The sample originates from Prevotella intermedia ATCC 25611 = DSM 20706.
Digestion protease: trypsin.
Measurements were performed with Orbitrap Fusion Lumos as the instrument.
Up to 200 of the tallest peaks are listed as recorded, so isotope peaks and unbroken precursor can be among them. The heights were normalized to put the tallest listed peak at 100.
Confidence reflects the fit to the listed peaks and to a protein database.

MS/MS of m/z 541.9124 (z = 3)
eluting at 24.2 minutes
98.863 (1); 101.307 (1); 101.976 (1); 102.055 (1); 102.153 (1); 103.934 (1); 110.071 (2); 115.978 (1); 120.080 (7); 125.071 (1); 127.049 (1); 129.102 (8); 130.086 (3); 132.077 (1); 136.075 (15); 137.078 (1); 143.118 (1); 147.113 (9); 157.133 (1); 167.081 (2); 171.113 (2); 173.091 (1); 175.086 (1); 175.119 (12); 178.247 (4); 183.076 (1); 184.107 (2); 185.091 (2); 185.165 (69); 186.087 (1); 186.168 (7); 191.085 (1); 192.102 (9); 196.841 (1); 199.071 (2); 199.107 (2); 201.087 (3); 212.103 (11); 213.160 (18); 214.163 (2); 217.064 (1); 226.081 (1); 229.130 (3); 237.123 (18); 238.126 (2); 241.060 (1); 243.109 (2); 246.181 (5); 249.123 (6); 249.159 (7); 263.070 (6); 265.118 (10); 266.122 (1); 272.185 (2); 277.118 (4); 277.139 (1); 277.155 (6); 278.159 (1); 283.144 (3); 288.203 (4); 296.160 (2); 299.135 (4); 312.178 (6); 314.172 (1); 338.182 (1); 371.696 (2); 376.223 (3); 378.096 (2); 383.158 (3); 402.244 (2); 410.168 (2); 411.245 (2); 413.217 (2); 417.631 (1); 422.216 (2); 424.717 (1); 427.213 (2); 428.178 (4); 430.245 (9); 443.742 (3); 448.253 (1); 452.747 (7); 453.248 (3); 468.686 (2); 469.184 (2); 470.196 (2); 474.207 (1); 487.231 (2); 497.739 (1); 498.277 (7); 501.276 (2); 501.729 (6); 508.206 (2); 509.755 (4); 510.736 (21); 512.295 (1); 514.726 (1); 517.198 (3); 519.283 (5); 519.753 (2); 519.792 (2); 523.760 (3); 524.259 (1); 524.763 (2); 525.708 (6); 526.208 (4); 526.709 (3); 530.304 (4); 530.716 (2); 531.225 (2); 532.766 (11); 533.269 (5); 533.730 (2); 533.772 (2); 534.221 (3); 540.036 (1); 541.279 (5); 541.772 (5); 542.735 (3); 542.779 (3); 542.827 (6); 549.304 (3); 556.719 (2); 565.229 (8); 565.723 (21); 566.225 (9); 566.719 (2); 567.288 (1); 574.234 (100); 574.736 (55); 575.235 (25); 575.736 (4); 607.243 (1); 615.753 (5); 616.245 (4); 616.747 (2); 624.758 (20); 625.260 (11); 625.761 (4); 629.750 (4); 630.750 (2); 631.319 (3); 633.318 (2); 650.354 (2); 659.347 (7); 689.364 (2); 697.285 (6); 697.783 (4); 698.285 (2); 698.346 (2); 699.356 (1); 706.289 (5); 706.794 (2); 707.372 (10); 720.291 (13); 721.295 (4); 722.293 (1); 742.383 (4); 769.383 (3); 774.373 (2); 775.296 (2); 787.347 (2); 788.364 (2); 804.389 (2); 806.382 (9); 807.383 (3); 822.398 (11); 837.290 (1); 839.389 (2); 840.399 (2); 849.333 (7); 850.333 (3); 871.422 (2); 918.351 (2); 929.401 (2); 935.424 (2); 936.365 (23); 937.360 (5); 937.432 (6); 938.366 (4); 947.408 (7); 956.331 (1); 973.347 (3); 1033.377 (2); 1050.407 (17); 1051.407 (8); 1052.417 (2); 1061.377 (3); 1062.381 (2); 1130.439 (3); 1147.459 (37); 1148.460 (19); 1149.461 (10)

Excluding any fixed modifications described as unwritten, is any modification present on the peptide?
Yes (cysteinylation on C9).

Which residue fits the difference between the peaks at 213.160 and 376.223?
That is a gap of 163.063, so it matches tyrosine (Y) (residue mass 163.063).

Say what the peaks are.
175.119 y1, 312.178 y2, 411.245 y3, 498.277 y4, 720.291 y5, 849.333 y6, 936.365 y7, 468.686 y7^2, 1050.407 y8, 525.708 y8^2, 1147.459 y9, 574.234 y9^2, 624.758 y10^2, 706.289 y11^2, 213.160 b2, 376.223 b3, 918.351 y7-18, 1033.377 y8-17, 517.198 y8-17^2, 1130.439 y9-17, 565.229 y9-18^2, 565.723 y9-17^2, 615.753 y10-18^2, 616.245 y10-17^2, 697.285 y11-18^2, 185.165 a2, 171.113 int TP-28, 184.107 int PN-28, 199.107 int TP, 212.103 int PN, 237.123 int YT-28, 249.159 int IY-28, 265.118 int YT, 277.155 int IY, 299.135 int PNS, 428.178 int PNSE, 102.055 immonium E, 110.071 immonium H, 136.075 immonium Y, 137.078 immonium Y+i, 186.168 a2+i, 214.163 b2+i, 238.126 int YT-28+i, 266.122 int YT+i, 278.159 int IY+i, 469.184 y7^2+i, 526.208 y8^2+i, 526.709 y8^2+2i, 566.225 y9-17^2+i, 574.736 y9^2+i, 575.235 y9^2+2i, 575.736 y9^2+3i, 616.747 y10-17^2+i, 625.260 y10^2+i, 625.761 y10^2+2i, 697.783 y11-18^2+i, 698.285 y11-18^2+2i, 706.794 y11^2+i, 721.295 y5+i, 722.293 y5+2i, 850.333 y6+i, 937.360 y7+i, 938.366 y7+2i, 1051.407 y8+i, 1052.417 y8+2i, 1148.460 y9+i, 1149.461 y9+2i

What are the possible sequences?
1. VIYTPNSEC[Cysteinyl]SVHR	0.90

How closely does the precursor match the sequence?
The calculated m/z equals 541.9133; accordingly, the error equals -1.7 ppm.

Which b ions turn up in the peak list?
b2 and b3.